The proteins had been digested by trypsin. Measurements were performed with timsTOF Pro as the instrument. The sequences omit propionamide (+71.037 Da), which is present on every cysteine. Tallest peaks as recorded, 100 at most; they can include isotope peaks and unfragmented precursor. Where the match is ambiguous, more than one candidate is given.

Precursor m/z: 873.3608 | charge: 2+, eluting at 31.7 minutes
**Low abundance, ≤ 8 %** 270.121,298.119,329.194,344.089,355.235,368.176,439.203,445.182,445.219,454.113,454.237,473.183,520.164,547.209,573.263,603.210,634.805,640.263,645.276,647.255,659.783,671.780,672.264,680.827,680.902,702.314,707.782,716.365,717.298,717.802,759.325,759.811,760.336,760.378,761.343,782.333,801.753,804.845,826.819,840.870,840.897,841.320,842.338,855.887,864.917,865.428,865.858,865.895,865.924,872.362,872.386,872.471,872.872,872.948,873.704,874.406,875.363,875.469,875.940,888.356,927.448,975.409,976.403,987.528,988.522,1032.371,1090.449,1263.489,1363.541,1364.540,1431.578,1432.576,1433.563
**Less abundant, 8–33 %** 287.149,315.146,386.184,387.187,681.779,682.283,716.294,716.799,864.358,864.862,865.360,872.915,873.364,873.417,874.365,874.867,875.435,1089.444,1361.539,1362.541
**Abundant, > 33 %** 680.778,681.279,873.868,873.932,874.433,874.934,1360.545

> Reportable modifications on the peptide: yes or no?
No modification to report.

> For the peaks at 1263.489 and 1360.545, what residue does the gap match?
Spacing 97.056 -> proline (P), residue mass 97.053.

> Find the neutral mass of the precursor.
In daltons, 1744.707, from (m/z − 1.00728) × 2.

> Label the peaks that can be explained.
[(329.194, "y3"), (573.263, "y5"), (702.314, "y6"), (759.325, "y7"), (888.356, "y8"), (975.409, "y9"), (1089.444, "y10"), (1263.489, "y11"), (1360.545, "y12"), (680.778, "y12++"), (1431.578, "y13"), (716.294, "y13++"), (315.146, "b2"), (386.184, "b3"), (671.780, "y12-H2O++"), (672.264, "y12-NH3++"), (707.782, "y13-NH3++"), (298.119, "b2-NH3"), (368.176, "b3-H2O"), (640.263, "b5-NH3"), (841.320, "b7-NH3"), (287.149, "a2"), (864.358, "prec-H2O++"), (873.364, "prec++"), (473.183, "int. PCNS"), (387.187, "b3 M+1"), (681.279, "y12++ M+1"), (681.779, "y12++ M+2"), (682.283, "y12++ M+3"), (716.799, "y13++ M+1"), (717.298, "y13++ M+2"), (717.802, "y13++ M+3"), (864.862, "prec-H2O++ M+1"), (865.360, "prec-H2O++ M+2"), (865.858, "prec-H2O++ M+3"), (873.868, "prec++ M+1"), (874.365, "prec++ M+2"), (874.867, "prec++ M+3"), (1090.449, "y10 M+1"), (1361.539, "y12 M+1"), (1362.541, "y12 M+2"), (1363.541, "y12 M+3"), (1432.576, "y13 M+1")]

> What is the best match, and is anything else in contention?
QWAPCNSEGEEDGPR
Confidence in the match: almost certain
Competing matches: none in contention

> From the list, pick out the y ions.
y3, y5, y6, y7, y8, y9, y10, y11, y12 and y13.

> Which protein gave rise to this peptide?
Paraneoplastic antigen-like protein 8B (PNMA8B, Q9ULN7), residues 237 to 251.

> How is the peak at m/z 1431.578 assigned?
The peak at m/z 1431.578 is the ion y13, which here means the last 13 residues (APCNSEGEEDGPR), charge 1+.

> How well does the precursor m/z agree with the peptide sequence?
By calculation the m/z is 873.3628, which means an error of -2.3 ppm.